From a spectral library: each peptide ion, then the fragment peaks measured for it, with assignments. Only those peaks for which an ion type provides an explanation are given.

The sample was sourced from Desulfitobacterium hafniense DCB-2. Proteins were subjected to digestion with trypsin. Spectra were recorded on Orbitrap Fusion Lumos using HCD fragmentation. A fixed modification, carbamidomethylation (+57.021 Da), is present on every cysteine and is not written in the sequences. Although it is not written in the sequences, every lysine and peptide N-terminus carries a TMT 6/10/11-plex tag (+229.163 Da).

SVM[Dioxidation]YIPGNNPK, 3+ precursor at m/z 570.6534
'136.077','243' [imm(Y)]
'155.083','80' [internal PG]
'229.096','13' [internal NN]
'230.173','240' [tag ion]
'237.171','72' [y2²⁺]
'269.127','136' [internal PGN]
'289.211','25' [a1]
'317.206','106' [b1]
'376.280','237' [y1]
'383.172','58' [internal PGNN]
'388.280','52' [a2]
'398.265','13' [b2-H2O]
'416.275','234' [b2]
'419.740','19' [y6-NH3²⁺]
'428.253','31' [y6²⁺]
'455.323','19' [y2-H2O]
'473.334','739' [y2]
'551.312','57' [a3]
'579.308','999' [b3]
'587.379','64' [y3]
'684.396','13' [y4-NH3]
'701.422','31' [y4]
'714.377','592' [a4]
'741.418','32' [y5-NH3]
'742.373','627' [b4]
'758.444','87' [y5]
'827.463','118' [a5]
'838.472','62' [y6-NH3]
'855.456','107' [b5]
'855.500','116' [y6]
'1009.534','12' [b7]
Conf.: 90%

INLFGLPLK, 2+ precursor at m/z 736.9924
'120.082','35' [imm(F)]
'200.141','104' [internal NL-CO]
'228.137','54' [internal NL]
'230.172','999' [tag ion]
'315.263','308' [a1]
'343.258','330' [b1]
'376.280','391' [y1]
'429.309','55' [a2]
'432.229','74' [internal NLFG]
'457.302','557' [b2]
'489.365','102' [y2]
'542.393','176' [a3]
'570.387','326' [b3]
'586.419','903' [y3]
'689.461','105' [a4]
'699.503','104' [y4]
'717.456','253' [b4]
'728.479','81' [precursor-NH3²⁺]
'756.526','297' [y5]
'774.479','749' [b5]
'859.569','316' [a6]
'887.564','446' [b6]
'903.595','248' [y6]
'1016.678','51' [y7]
'1097.702','93' [b8]
'1130.724','133' [y8]
Conf.: 99%

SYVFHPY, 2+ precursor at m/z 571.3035
'110.072','422' [imm(H)]
'120.082','87' [imm(F)]
'136.077','16' [imm(Y)]
'182.083','28' [y1]
'230.173','80' [tag ion]
'235.121','44' [internal HP]
'257.142','23' [internal FH-CO]
'279.137','752' [y2]
'285.138','19' [internal FH]
'289.211','32' [a1]
'317.206','161' [b1]
'398.187','28' [y3-H2O]
'416.198','12' [y3]
'432.240','20' [b5²⁺]
'452.276','138' [a2]
'462.261','34' [b2-H2O]
'480.271','563' [b2]
'551.346','252' [a3]
'579.341','999' [b3]
'698.415','241' [a4]
'726.410','821' [b4]
'835.476','149' [a5]
'863.471','79' [b5]
Conf.: 99%